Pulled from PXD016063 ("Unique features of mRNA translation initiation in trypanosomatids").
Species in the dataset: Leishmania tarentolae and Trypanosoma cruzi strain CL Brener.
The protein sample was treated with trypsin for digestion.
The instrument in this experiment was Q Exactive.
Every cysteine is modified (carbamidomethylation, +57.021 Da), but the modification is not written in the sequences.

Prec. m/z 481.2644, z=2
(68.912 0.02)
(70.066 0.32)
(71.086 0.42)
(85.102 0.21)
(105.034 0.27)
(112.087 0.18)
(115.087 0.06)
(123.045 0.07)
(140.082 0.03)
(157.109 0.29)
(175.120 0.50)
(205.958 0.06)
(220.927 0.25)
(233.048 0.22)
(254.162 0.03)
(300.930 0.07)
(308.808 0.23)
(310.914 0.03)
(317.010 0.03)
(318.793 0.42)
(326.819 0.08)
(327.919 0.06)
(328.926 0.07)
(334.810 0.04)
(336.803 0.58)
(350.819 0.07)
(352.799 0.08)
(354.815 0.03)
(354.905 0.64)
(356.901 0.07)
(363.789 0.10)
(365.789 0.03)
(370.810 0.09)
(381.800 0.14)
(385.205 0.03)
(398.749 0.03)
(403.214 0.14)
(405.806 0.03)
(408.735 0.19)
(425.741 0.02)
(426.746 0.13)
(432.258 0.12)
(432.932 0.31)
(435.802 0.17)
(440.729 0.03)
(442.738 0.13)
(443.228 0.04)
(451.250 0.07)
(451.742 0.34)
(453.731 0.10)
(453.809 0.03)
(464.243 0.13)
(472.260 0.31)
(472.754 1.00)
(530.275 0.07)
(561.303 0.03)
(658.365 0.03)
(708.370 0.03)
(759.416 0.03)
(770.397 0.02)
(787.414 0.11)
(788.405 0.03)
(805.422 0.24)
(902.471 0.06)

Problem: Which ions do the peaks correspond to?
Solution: y(1) +R 175.12; y(3) +KE 432.26; y(4) +E 561.30; y(5) +F 708.37; y(6) +P 805.42; y(6) 2+ 403.21; b(2) +RP 254.16; b(4) +FE 530.28; b(5) +K 658.37; b(6) +E 787.41; y(1)-H2O 157.11; y(6)-NH3 788.41; b(6)-H2O 2+ 385.21; a(6) 759.42; precursor-H2O 2+ 472.26; precursor-NH3 2+ 472.75; imm(P) 70.07; imm(R-NH3) 112.09

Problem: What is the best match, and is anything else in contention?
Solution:
  RPFEKER: 0.99